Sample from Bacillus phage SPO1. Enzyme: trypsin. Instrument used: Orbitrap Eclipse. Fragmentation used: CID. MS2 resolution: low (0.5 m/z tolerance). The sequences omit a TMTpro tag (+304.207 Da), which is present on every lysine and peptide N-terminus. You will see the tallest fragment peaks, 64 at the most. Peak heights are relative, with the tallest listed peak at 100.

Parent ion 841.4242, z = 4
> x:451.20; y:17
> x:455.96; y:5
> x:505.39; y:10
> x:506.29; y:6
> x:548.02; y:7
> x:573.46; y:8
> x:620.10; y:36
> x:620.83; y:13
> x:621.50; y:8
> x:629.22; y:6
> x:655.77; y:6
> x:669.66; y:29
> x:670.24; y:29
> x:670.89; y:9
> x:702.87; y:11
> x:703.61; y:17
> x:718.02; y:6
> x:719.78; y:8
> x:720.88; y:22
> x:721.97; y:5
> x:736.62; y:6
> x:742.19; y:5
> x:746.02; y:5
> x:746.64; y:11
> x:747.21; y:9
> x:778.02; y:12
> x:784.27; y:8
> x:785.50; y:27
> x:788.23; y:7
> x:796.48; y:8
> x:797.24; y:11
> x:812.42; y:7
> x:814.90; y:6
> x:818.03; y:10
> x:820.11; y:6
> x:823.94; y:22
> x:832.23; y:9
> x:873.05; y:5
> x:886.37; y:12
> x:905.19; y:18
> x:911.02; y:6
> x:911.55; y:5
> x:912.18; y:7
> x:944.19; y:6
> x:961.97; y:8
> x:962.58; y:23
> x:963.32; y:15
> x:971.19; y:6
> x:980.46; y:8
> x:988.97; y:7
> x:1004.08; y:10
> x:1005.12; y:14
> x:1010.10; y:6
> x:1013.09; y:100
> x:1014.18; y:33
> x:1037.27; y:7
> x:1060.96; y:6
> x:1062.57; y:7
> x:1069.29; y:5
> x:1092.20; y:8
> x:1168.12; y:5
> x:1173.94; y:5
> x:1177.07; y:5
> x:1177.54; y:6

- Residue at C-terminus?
  Lysine, i.e. K.

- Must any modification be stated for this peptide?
  No, none.

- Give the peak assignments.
  y1 = 451.20 | y10(2+) = 746.64 | y11(2+) = 797.24 | y13(2+) = 905.19 | y14(2+) = 962.58 | y15(2+) = 1013.09 | y16(2+) = 1062.57 | y19(2+) = 1177.07 | b2 = 505.39 | b3 = 620.10 | b6 = 911.55 | b13(2+) = 778.02 | b15(2+) = 886.37 | y15-18(2+) = 1004.08 | y9(2+) or y16-18(3+) = 702.87

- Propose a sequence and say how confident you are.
  LSDYGAVGDGVTDDTTSFINLEAEHK, confident, 99%

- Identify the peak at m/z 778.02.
  The annotation at m/z 778.02 is b13(2+), which stands for the first 13 residues (LSDYGAVGDGVTD), charge 2+.